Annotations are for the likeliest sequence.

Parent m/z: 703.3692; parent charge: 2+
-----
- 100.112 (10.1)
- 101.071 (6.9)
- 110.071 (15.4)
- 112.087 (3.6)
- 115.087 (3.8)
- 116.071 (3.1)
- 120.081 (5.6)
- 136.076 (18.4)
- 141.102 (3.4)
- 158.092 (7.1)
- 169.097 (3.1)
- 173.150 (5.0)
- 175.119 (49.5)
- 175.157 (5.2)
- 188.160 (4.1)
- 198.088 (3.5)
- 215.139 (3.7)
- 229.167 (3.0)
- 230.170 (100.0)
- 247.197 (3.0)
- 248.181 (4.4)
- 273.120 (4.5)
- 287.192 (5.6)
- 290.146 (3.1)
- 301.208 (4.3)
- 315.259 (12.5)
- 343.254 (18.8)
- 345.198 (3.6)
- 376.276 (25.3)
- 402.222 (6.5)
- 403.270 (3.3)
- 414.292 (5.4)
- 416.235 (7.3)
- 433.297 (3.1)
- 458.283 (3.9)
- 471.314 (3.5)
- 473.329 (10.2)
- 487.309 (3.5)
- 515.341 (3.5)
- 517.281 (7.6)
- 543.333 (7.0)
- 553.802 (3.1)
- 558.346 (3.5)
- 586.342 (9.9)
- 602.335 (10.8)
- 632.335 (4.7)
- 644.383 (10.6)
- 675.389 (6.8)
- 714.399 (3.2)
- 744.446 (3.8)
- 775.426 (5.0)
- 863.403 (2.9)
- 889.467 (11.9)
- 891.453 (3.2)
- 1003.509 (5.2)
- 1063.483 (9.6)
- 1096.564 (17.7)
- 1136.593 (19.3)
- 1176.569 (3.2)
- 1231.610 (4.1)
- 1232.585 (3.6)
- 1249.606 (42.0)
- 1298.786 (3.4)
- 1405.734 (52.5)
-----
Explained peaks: 112.09 is immonium R-NH3, 158.09 is y1-NH3, 175.12 is y1, 230.17 is cleaved tag, 273.12 is y2-NH3, 290.15 is y2, 315.26 is a1, 343.25 is b1, 414.29 is b2, 515.34 is a3, 543.33 is b3, 644.38 is b4, 775.43 is b5, 863.40 is y7, 889.47 is b6, 1003.51 is b7, 1063.48 is y9, 1231.61 is b9, 1405.73 is precursor
Best match: (+229.16)-LAETMNNIDR, firm
Calculated mass: 1404.7234 Da | Matched intensity: 49% | Species: Homo sapiens

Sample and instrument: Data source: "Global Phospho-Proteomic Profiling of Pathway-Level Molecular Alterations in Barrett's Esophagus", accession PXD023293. Sample from Homo sapiens. Sample details: material: esophageal biopsy; multiplexed: Barrett's esophagus, paired adjacent normal and non-Barrett's control biopsies. Proteins were subjected to digestion with trypsin. Mass spectrometer used: Q Exactive HF-X. The peak lists were processed by MaxQuant, which moves fragments of known charge to their 1+ m/z.